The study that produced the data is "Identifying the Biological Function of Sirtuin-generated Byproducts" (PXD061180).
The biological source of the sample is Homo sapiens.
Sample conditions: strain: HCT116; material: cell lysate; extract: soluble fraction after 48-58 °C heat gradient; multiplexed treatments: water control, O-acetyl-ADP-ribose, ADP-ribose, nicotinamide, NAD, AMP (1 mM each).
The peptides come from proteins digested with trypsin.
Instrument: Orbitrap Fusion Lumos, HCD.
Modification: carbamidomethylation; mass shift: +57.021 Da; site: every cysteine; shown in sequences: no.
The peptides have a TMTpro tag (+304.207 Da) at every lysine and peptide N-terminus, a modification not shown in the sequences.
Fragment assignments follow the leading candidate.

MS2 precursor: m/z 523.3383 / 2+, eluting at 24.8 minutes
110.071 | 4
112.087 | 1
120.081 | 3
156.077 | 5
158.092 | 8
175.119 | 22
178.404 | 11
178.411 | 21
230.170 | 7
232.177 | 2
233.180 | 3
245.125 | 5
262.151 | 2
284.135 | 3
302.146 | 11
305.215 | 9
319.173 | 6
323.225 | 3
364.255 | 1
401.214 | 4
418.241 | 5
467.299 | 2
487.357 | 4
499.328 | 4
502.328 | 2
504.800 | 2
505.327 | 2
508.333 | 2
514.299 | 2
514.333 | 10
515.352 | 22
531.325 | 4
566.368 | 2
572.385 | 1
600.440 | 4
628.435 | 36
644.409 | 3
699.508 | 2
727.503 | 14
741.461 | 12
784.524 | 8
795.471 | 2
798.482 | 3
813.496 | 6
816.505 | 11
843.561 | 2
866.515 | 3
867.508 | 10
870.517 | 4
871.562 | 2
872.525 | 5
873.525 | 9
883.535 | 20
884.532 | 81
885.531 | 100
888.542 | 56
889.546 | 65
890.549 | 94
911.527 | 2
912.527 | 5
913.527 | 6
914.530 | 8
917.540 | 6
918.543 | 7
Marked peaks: 112.087 imm R-17, 158.092 y1-17, 175.119 y1, 245.125 y2-17, 262.151 y2, 302.146 y3-17, 305.215 whole tag, 319.173 y3, 401.214 y4-17, 418.241 y4, 487.357 a2, 514.299 y5-17, 514.333 parent-18^2, 515.352 b2, 531.325 y5, 600.440 a3, 628.435 b3, 644.409 y6, 699.508 a4, 727.503 b4, 784.524 b5, 843.561 a6, 871.562 b6
Suggested sequence: PLLVGSR (confidence 99%)
Formula: C41[13C]7H85N11[15N]2O12; Precursor error: +0.4 ppm; Share of listed intensity explained: 24%; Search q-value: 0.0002; From protein: Geranylgeranyl transferase type-2 subunit alpha (RABGGTA, Q92696); Protein positions: 264-270; Taxon: Homo sapiens; Precursor neutral mass: 1044.662 Da